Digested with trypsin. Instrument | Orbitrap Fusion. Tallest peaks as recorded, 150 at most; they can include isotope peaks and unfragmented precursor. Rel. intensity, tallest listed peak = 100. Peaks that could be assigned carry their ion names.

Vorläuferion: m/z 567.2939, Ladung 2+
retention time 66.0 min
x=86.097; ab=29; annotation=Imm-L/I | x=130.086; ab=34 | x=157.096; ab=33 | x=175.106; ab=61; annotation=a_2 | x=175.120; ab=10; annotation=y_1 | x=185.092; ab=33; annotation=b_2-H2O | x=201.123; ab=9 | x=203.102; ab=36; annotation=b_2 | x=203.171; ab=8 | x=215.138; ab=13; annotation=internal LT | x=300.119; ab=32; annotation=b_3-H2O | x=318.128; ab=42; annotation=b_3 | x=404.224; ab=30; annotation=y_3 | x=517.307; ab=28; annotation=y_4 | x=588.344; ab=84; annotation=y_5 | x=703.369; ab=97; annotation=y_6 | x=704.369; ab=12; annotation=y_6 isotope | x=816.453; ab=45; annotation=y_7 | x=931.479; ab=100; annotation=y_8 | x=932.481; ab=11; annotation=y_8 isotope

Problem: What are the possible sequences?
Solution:
1. TTDLDALTQR, probability 99%

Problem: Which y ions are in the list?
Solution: y1, y3, y4, y5, y6, y7 and y8.

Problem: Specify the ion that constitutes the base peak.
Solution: m/z 931.479 = y_8; the last 8 residues (DLDALTQR), charge 1+.